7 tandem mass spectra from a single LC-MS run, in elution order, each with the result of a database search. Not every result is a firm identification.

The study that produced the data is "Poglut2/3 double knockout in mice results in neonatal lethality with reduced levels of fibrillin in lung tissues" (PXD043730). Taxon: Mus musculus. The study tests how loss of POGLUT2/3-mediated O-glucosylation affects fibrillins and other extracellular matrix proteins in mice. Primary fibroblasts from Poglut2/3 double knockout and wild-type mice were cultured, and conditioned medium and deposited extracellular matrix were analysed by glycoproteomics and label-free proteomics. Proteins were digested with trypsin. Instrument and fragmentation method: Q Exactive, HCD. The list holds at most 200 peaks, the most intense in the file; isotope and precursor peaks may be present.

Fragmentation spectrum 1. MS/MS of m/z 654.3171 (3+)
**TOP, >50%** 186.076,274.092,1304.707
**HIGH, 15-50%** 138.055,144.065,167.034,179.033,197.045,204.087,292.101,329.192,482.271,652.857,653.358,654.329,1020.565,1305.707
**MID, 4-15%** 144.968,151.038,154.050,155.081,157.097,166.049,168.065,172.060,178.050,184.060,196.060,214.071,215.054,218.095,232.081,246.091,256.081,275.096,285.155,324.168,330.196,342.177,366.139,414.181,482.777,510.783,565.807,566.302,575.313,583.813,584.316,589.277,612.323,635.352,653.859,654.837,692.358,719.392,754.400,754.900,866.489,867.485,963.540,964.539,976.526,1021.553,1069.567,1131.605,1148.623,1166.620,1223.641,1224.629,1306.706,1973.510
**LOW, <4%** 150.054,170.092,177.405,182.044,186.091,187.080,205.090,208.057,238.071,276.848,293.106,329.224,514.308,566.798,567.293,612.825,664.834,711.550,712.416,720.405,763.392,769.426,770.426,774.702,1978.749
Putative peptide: GVQGPPGPT[Glycan:O-HexNAc1Hex1NeuAc1]GKPGR
Conf.: 90%
PTMs: O-linked sugar of composition HexNAc1Hex1NeuAc1 on T9
Matched intensity: 62%
Backbone bonds with an ion: 9 of 13
Source protein: Collagen alpha-1(V) chain (Col5a1, O88207)
Annotated peaks: ox HexNAc fragment 138.055 | ox HexNAc fragment 144.065 | internal-GP 155.081 | b2 157.097 | ox HexNAc-2H2O 168.065 | ox HexNAc-H2O 186.076 | ox HexNAc-H2O isotope 187.080 | ox HexNAc 204.087 | ox HexNAc isotope 205.090 | ox NeuAc-H2O 274.092 | ox NeuAc-H2O isotope 275.096 | b3 285.155 | ox NeuAc 292.101 | ox NeuAc isotope 293.106 | b4-H2O 324.168 | y3 329.192 | y3 isotope 330.196 | b4 342.177 | ox HexHexNAc 366.139 | y10++ 482.271 | y10++ isotope 482.777 | y11++ 510.783 | y5 514.308 | b13++ 565.807 | y12-NH3++ 566.302 | y7 712.416 | Y1++ 754.400 | Y1++ isotope 754.900 | y8 769.426 | y8 isotope 770.426 | y9 866.489 | y9 isotope 867.485 | y10 963.540 | y10 isotope 964.539 | b11 976.526 | y11 1020.565 | y12-NH3 1131.605 | y12 1148.623 | Y0 1304.707 | Y0 isotope 1305.707 | Y0 2nd isotope 1306.706

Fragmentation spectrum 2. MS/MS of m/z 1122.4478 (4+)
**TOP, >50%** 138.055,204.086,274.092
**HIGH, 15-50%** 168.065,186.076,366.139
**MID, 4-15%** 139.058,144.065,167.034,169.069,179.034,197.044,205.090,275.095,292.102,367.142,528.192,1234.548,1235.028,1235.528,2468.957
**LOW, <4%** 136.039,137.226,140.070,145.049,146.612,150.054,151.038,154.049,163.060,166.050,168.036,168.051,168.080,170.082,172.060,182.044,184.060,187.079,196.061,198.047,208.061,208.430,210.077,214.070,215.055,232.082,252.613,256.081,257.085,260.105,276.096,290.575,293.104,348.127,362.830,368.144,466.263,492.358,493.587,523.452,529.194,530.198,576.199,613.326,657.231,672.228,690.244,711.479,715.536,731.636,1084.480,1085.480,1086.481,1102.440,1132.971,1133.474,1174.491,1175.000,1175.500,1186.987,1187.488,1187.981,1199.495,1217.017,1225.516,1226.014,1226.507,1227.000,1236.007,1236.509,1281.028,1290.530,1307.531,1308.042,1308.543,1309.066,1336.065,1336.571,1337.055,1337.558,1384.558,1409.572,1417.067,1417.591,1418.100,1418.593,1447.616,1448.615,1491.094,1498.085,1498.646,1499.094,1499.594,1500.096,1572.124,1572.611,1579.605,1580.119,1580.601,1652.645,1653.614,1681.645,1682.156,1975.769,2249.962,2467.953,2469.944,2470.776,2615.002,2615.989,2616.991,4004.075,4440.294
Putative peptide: VC[Carbamidomethyl]SNDNKTFDSSC[Carbamidomethyl]HFFATK, glycosylated (about 2222 Da of glycan, composition uncertain)
Conf.: 90%
Annotated peaks: ox HexNAc fragment 138.055 | ox HexNAc fragment isotope 139.058 | ox HexNAc fragment 144.065 | ox HexNAc-2H2O 168.065 | ox HexNAc-2H2O isotope 169.069 | ox HexNAc-H2O 186.076 | ox HexNAc-H2O isotope 187.079 | ox HexNAc 204.086 | ox HexNAc isotope 205.090 | b2 260.105 | ox NeuAc-H2O 274.092 | ox NeuAc-H2O isotope 275.095 | ox NeuAc-H2O 2nd isotope 276.096 | ox NeuAc 292.102 | ox NeuAc isotope 293.104 | ox HexHexNAc 366.139 | ox HexHexNAc isotope 367.142 | ox HexHexNAc 2nd isotope 368.144 | y4 466.263 | ox Hex2HexNAc 528.192 | ox Hex2HexNAc isotope 529.194 | ox Hex2HexNAc 2nd isotope 530.198 | b6 690.244 | y9 1084.480 | y9 isotope 1085.480 | y9 2nd isotope 1086.481 | Y0++ 1132.971 | Y0++ isotope 1133.474 | y10 1199.495 | Y1+Fuc++ 1307.531 | Y1+Fuc++ isotope 1308.042 | Y1+Fuc++ 2nd isotope 1308.543 | Y2++ 1336.065 | Y2++ isotope 1336.571 | Y3++ 1417.067 | y12 1447.616 | y12 isotope 1448.615 | b14 1652.645

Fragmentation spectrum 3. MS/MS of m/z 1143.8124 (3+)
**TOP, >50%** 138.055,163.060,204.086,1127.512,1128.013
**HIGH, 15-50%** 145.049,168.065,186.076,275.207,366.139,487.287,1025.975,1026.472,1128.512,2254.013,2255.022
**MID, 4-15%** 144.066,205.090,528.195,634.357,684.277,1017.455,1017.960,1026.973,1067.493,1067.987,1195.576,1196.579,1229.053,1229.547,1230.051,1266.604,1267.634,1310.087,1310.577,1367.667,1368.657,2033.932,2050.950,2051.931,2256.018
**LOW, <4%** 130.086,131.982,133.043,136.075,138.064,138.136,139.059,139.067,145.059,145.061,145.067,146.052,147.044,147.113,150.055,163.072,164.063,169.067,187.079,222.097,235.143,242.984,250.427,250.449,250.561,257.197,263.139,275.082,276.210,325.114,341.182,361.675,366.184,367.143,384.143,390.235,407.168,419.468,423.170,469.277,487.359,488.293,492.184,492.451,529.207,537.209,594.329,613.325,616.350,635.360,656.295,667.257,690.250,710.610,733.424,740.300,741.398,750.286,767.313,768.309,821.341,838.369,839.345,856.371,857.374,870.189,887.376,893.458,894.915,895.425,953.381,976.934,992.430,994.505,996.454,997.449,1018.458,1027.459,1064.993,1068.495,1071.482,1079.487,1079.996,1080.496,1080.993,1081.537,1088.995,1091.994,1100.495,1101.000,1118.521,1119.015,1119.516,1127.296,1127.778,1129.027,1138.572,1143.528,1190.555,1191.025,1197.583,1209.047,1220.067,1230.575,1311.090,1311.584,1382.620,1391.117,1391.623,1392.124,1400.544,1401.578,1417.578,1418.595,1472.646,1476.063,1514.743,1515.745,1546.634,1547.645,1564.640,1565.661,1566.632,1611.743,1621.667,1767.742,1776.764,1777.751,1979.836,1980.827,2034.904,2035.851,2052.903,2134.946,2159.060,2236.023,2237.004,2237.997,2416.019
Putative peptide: VYC[Carbamidomethyl]N[Glycan:HexNAc2Hex6]FTAGGSTC[Carbamidomethyl]VFPDKK
Conf.: 90%
PTMs: carbamidomethylation on C3, an N-glycan of composition HexNAc2Hex6 on N4 and carbamidomethylation on C12
Matched intensity: 73%
Backbone bonds with an ion: 16 of 17
Source protein: Collagen alpha-1(V) chain (Col5a1, O88207)
Annotated peaks: y1-NH3 130.086 | Imm-C(cam) 133.043 | Imm-Y 136.075 | ox HexNAc fragment 138.055 | ox HexNAc fragment isotope 139.059 | ox HexNAc fragment 144.066 | internal-GS 145.061 | y1 147.113 | ox HexNAc-2H2O 168.065 | ox HexNAc-2H2O isotope 169.067 | ox HexNAc-H2O 186.076 | ox HexNAc-H2O isotope 187.079 | ox HexNAc 204.086 | ox HexNAc isotope 205.090 | a2 235.143 | y2-H2O 257.197 | b2 263.139 | internal-C[Carbamidomethyl]N 275.082 | y2 275.207 | y2 isotope 276.210 | internal-PDK 341.182 | ox HexHexNAc 366.139 | ox HexHexNAc isotope 367.143 | y3 390.235 | b3 423.170 | y4-H2O 469.277 | y4 487.287 | y4 isotope 488.293 | ox Hex2HexNAc 528.195 | b4 537.209 | y5-H2O 616.350 | y5 634.357 | y5 isotope 635.360 | b5 684.277 | y6 733.424 | b6-H2O 767.313 | b6-NH3 768.309 | b7-H2O 838.369 | b7-NH3 839.345 | b7 856.371 | b7 isotope 857.374 | y7 893.458 | y16++ 894.915 | y8 994.505 | Y0++ 1025.975 | Y0++ isotope 1026.472 | Y0++ 2nd isotope 1026.973 | y9 1081.537 | Y1++ 1127.512 | Y1++ isotope 1128.013 | Y1++ 2nd isotope 1128.512 | y10 1138.572 | y11 1195.576 | y11 isotope 1196.579 | y11 2nd isotope 1197.583 | Y2++ 1229.053 | Y2++ isotope 1229.547 | Y2++ 2nd isotope 1230.051 | y12 1266.604 | Y3++ 1310.087 | y13 1367.667 | Y4++ 1391.117 | Y4++ isotope 1391.623 | Y4++ 2nd isotope 1392.124 | b13-NH3 1400.544 | b13 1417.578 | y14 1514.743 | y14 isotope 1515.745 | b14-H2O 1546.634 | b14-NH3 1547.645 | b14 1564.640 | b16 1776.764 | Y0 2050.950 | Y1 2254.013 | Y1 isotope 2255.022 | Y1 2nd isotope 2256.018

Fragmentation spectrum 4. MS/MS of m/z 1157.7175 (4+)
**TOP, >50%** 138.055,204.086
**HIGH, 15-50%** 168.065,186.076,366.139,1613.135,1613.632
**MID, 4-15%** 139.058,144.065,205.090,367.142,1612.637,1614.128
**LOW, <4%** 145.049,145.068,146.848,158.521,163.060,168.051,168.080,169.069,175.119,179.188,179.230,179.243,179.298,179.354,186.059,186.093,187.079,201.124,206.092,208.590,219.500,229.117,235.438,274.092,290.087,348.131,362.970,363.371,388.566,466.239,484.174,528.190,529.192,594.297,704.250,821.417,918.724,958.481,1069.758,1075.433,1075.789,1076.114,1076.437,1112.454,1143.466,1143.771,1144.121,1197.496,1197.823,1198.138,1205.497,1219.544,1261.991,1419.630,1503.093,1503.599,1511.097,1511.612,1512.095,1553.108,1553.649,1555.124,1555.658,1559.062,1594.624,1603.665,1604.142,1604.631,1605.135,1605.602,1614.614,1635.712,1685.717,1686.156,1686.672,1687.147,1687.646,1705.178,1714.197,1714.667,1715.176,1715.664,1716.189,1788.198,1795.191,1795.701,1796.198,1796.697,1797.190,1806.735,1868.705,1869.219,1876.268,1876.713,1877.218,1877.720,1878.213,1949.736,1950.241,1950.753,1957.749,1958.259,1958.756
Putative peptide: no peptide assigned

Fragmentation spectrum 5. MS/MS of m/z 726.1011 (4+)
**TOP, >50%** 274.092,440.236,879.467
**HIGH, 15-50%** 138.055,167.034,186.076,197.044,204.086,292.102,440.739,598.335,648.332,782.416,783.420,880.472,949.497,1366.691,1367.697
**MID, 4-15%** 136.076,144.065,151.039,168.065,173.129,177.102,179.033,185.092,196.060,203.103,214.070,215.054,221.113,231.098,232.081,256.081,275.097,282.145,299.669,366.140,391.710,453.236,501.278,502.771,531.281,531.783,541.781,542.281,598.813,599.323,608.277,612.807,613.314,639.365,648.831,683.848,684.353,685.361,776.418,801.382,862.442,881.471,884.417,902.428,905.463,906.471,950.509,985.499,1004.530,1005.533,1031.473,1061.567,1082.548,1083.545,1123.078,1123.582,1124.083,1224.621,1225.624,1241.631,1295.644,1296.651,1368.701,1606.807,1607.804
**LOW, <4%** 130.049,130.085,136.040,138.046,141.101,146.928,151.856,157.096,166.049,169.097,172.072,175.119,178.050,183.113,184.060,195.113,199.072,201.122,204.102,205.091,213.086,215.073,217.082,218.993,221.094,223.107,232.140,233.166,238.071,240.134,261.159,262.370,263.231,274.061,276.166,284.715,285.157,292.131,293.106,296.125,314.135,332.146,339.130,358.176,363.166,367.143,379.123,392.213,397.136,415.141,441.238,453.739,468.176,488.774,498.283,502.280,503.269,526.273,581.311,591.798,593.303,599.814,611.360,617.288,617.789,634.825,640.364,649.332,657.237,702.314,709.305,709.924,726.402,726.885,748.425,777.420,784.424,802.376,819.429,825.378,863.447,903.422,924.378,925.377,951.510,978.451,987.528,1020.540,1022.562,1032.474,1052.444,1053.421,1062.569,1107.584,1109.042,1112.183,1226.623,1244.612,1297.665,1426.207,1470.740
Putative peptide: LFQHLHEVGYAAPPSPPQTR plus O-linked sugar of composition HexNAc1Hex1NeuAc1 (+656.228 Da), site not determined
Conf.: 90%
Annotated peaks: Imm-Y 136.076 | ox HexNAc fragment 138.055 | internal-AP-CO 141.101 | ox HexNAc fragment 144.065 | internal-VG 157.096 | ox HexNAc-2H2O 168.065 | internal-AP 169.097 | y1 175.119 | internal-PS 185.092 | ox HexNAc-H2O 186.076 | internal-PP 195.113 | ox HexNAc 204.086 | ox HexNAc isotope 205.091 | internal-GY 221.094 | a2 233.166 | internal-AAP 240.134 | ox NeuAc-H2O 274.092 | ox NeuAc-H2O isotope 275.097 | y2 276.166 | internal-PPS 282.145 | ox NeuAc 292.102 | internal-GYA 292.131 | ox NeuAc isotope 293.106 | y5++ 299.669 | internal-GYAA 363.166 | ox HexHexNAc 366.140 | ox HexHexNAc isotope 367.143 | y7++ 391.710 | y7++ isotope 392.213 | y8++ 440.236 | y8++ isotope 440.739 | y8++ 2nd isotope 441.238 | b7++ 453.236 | b7++ isotope 453.739 | a4 498.283 | y4 501.278 | y4 isotope 502.280 | b8++ 502.771 | b8++ isotope 503.269 | b4 526.273 | b9++ 531.281 | b9++ isotope 531.783 | y5-NH3 581.311 | y5 598.335 | b10++ 612.807 | b10++ isotope 613.314 | b5 639.365 | b5 isotope 640.364 | b11++ 648.332 | b11++ isotope 648.831 | b11++ 2nd isotope 649.332 | ox HexHexNAcNeuAc 657.237 | b12++ 683.848 | b12++ isotope 684.353 | y6 685.361 | a6 748.425 | b6 776.418 | b6 isotope 777.420 | y7 782.416 | y7 isotope 783.420 | y7 2nd isotope 784.424 | y8-NH3 862.442 | y8-NH3 isotope 863.447 | y8 879.467 | y8 isotope 880.472 | y8 2nd isotope 881.471 | b7 905.463 | b7 isotope 906.471 | b18++ 985.499 | b8 1004.530 | b8 isotope 1005.533 | b9 1061.567 | b9 isotope 1062.569 | Y0++ 1123.078 | Y0++ isotope 1123.582 | Y0++ 2nd isotope 1124.083 | b10 1224.621 | b10 isotope 1225.624 | b10 2nd isotope 1226.623 | y12 1241.631 | b11 1295.644 | b11 isotope 1296.651 | b11 2nd isotope 1297.665 | b12 1366.691 | b12 isotope 1367.697 | b12 2nd isotope 1368.701 | y15 1606.807 | y15 isotope 1607.804

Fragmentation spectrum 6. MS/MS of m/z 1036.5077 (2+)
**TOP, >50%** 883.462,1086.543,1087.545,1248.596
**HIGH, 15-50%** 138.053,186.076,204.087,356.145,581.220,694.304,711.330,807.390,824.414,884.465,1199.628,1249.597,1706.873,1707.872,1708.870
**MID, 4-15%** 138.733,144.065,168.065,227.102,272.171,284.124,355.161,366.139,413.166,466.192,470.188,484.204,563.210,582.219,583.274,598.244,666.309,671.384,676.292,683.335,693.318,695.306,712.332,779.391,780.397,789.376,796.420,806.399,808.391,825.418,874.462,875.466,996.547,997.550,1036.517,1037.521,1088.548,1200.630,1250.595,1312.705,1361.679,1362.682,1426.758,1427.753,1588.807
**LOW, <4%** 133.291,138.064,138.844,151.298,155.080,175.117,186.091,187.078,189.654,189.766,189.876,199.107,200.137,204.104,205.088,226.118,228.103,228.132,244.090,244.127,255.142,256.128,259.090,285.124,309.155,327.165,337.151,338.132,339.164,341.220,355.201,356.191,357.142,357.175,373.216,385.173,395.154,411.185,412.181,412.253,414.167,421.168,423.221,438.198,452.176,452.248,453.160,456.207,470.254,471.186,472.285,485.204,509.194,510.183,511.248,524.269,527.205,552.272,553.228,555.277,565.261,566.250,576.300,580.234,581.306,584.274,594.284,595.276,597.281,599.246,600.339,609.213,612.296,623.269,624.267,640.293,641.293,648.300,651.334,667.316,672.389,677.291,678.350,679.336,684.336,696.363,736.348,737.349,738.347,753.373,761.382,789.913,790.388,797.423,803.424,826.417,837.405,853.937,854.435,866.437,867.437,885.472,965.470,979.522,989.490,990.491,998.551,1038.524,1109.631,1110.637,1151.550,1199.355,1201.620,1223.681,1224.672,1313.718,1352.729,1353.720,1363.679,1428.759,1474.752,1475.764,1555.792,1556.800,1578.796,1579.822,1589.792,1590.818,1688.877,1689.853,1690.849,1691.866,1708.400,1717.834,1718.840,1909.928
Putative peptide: AGPEENLIPDAQVT[Glycan:O-HexNAc1Hex1]PR
Conf.: 90%
PTMs: O-linked sugar of composition HexNAc1Hex1 on T14
Matched intensity: 51%
Backbone bonds with an ion: 10 of 15
Source protein: Fibulin-2 (Fbln2, P37889)
Annotated peaks: ox HexNAc fragment 138.053 | ox HexNAc fragment 144.065 | internal-GP 155.080 | ox HexNAc-2H2O 168.065 | ox HexNAc-H2O 186.076 | ox HexNAc-H2O isotope 187.078 | internal-TP 199.107 | ox HexNAc 204.087 | ox HexNAc isotope 205.088 | b3 226.118 | internal-PE 227.102 | internal-PE isotope 228.103 | internal-EE 259.090 | y2 272.171 | internal-GPE 284.124 | internal-GPE isotope 285.124 | a4 327.165 | b4-H2O 337.151 | internal-PEE-H2O 338.132 | internal-ENL-H2O 339.164 | internal-NLI 341.220 | b4 355.161 | internal-PEE 356.145 | internal-ENL 357.175 | ox HexHexNAc 366.139 | y3 373.216 | internal-PDAQ 412.181 | internal-GPEE 413.166 | internal-GPEE isotope 414.167 | a5 456.207 | b5-H2O 466.192 | internal-PEEN 470.188 | y4 472.285 | b5 484.204 | b5 isotope 485.204 | internal-PDAQV 511.248 | b6-H2O 580.234 | b6-NH3 581.220 | b6-NH3 isotope 582.219 | internal-PEENL 583.274 | internal-PEENL isotope 584.274 | b6 598.244 | b6 isotope 599.246 | internal-PDAQVT 612.296 | y6 671.384 | y6 isotope 672.389 | a7 683.335 | a7 isotope 684.336 | b7-H2O 693.318 | b7-NH3 694.304 | b7-NH3 isotope 695.306 | b7 711.330 | b7 isotope 712.332 | a8 796.420 | a8 isotope 797.423 | b8-H2O 806.399 | b8-NH3 807.390 | b8-NH3 isotope 808.391 | b8 824.414 | b8 isotope 825.418 | b8 2nd isotope 826.417 | y8-NH3 866.437 | y8-NH3 isotope 867.437 | y8 883.462 | y8 isotope 884.465 | y8 2nd isotope 885.472 | y9 996.547 | y9 isotope 997.550 | y9 2nd isotope 998.551 | y10 1109.631 | y10 isotope 1110.637 | y11 1223.681 | Y0 1706.873 | Y0 isotope 1707.872 | Y0 2nd isotope 1708.870

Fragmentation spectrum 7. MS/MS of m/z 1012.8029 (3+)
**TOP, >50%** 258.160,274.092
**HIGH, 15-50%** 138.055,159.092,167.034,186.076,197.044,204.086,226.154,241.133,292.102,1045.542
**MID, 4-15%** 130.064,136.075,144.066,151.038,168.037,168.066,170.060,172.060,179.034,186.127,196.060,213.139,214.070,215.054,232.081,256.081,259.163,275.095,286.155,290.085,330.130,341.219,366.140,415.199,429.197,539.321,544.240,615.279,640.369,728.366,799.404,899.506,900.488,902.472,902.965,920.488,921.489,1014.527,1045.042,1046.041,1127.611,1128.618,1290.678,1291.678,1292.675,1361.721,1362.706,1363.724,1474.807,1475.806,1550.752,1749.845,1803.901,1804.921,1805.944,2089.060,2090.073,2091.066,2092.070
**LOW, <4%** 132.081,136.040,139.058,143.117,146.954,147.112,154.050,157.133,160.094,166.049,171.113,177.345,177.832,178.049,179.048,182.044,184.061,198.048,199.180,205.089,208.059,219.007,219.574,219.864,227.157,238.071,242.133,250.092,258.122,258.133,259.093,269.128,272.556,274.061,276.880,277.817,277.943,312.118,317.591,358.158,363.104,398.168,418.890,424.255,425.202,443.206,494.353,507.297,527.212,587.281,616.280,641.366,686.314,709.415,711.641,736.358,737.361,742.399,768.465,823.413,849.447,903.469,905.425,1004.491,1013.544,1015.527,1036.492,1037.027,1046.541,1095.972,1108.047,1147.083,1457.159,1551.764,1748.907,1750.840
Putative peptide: WVEEAIAYLDMKTPTPKP + O-linked sugar of composition HexNAc1Hex1NeuAc2 (+947.323 Da) (site open)
Conf.: 90%
Annotated peaks: Imm-Y 136.075 | ox HexNAc fragment 138.055 | ox HexNAc fragment isotope 139.058 | ox HexNAc fragment 144.066 | Imm-W 159.092 | Imm-W isotope 160.094 | ox HexNAc-2H2O 168.066 | y3++ 171.113 | ox HexNAc-H2O 186.076 | ox HexNAc 204.086 | ox HexNAc isotope 205.089 | y2-H2O 226.154 | y2-H2O isotope 227.157 | a2 258.160 | internal-EE 259.093 | a2 isotope 259.163 | ox NeuAc-H2O 274.092 | ox NeuAc-H2O isotope 275.095 | b2 286.155 | ox NeuAc 292.102 | internal-EEA-H2O 312.118 | internal-EEA 330.130 | y3 341.219 | ox HexHexNAc 366.140 | b3 415.199 | y4-H2O 424.255 | internal-VEEA 429.197 | y5 539.321 | b4 544.240 | a5 587.281 | b5 615.279 | b5 isotope 616.280 | y6 640.369 | b6 728.366 | y7 768.465 | b7 799.404 | y8 899.506 | y16++ 902.472 | y9 1014.527 | y9 isotope 1015.527 | Y0++ 1045.042 | y10 1127.611 | y10 isotope 1128.618 | y11 1290.678 | y11 isotope 1291.678 | y11 2nd isotope 1292.675 | y12 1361.721 | y13 1474.807 | y13 isotope 1475.806 | b13 1550.752 | b13 isotope 1551.764 | y16 1803.901 | Y0 2089.060 | Y0 isotope 2090.073 | Y0 2nd isotope 2091.066 | Y0 3rd isotope 2092.070